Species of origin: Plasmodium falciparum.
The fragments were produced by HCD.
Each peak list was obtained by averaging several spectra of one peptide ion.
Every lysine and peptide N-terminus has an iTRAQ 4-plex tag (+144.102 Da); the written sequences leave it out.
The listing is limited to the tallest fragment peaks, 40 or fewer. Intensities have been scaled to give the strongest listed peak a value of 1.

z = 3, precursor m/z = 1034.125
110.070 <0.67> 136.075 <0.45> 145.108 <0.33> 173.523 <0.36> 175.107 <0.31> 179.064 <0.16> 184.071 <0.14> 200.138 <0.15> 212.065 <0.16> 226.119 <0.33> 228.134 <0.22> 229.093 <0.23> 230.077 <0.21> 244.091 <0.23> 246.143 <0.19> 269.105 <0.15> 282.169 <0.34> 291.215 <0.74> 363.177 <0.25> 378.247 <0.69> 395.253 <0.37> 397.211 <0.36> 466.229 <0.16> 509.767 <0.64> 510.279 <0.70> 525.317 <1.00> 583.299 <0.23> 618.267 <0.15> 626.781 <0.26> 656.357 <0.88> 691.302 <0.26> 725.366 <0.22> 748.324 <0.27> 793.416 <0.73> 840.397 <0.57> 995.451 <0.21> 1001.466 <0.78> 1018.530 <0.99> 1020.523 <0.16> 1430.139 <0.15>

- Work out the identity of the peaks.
  291.22 = y1, 378.25 = y2, 525.32 = y3, 656.36 = y4, 793.42 = y5, 397.21 = y5²⁺, 1018.53 = y7, 509.77 = y7²⁺, 583.30 = y8²⁺, 282.17 = b1, 395.25 = b2, 510.28 = b3, 725.37 = b5, 840.40 = b6, 626.78 = b10-H3PO4²⁺, 691.30 = b11-H3PO4²⁺, 748.32 = b12-H3PO4²⁺, 1001.47 = parent-H3PO4³⁺, 200.14 = int NL-CO, 226.12 = int PQ, 228.13 = int NL, 230.08 = int ND, 244.09 = int EN, 269.11 = int HM, 363.18 = int PQH, 110.07 = imm. H, 145.11 = whole tag

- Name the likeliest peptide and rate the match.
  HIDTNDLS[+79.9663]DDENLDNFPQHMFSK
Probability: 99%

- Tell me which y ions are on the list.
  y1, y2, y3, y4, y5, y7 and y8.

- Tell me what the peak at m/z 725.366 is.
  For m/z 725.366, the assignment is b5: the first 5 residues (HIDTN), charge 1+.